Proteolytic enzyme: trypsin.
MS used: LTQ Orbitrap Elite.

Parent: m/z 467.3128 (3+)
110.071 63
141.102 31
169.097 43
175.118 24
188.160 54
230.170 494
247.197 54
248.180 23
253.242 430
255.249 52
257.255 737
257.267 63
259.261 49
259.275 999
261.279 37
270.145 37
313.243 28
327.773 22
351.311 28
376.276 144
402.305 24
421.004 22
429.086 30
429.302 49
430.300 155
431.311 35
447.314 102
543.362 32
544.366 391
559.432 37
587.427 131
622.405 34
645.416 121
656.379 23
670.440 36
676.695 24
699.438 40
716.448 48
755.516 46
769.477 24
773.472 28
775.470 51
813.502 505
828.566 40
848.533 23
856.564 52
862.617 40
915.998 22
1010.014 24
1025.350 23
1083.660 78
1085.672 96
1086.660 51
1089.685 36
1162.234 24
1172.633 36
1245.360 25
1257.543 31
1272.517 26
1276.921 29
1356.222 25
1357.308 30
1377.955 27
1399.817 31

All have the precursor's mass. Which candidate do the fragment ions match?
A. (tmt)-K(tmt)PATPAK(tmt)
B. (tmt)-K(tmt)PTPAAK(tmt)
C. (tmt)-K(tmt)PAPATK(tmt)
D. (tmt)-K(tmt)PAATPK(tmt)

Option A, (tmt)-K(tmt)PATPAK(tmt).

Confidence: 99%
Explained peaks:
* 230.17 = intact tag
* 270.15 = int. PAT
* 376.28 = y1
* 429.30 = y2-H2O
* 447.31 = y2
* 544.37 = y3
* 559.43 = a1
* 587.43 = b1
* 645.42 = y4
* 716.45 = y5
* 755.52 = b3
* 813.50 = y6
* 828.57 = a4
* 856.56 = b4